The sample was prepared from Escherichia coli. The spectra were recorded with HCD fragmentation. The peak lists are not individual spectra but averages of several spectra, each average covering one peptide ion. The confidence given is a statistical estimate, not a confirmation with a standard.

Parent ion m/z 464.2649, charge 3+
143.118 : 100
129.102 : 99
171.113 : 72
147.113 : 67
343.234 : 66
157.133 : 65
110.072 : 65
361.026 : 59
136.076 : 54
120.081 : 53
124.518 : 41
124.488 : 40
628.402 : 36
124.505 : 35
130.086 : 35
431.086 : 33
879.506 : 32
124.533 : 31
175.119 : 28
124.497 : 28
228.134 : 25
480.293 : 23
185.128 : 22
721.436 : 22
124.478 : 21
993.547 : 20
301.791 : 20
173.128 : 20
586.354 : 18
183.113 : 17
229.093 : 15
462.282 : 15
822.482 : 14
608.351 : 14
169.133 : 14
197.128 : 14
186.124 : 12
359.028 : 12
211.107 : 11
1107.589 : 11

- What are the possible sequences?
  VALNNGTLQHPVK
Confidence in the match: 0.99

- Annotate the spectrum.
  {"110.072": "immonium H", "129.102": "y1-H2O", "130.086": "y1-NH3", "143.118": "a2", "147.113": "y1", "171.113": "b2", "343.234": "y3", "462.282": "y4-H2O", "480.293": "y4", "608.351": "y5", "721.436": "y6", "822.482": "y7", "879.506": "y8", "993.547": "y9", "1107.589": "y10"}

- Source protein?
  Small ribosomal subunit protein uS5 (rpsE, P0A7W1), residues 74 to 86.

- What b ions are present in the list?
  b2.

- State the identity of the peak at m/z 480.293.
  The ion observed at m/z 480.293 is y4. It represents the last 4 residues (HPVK), charge 1+.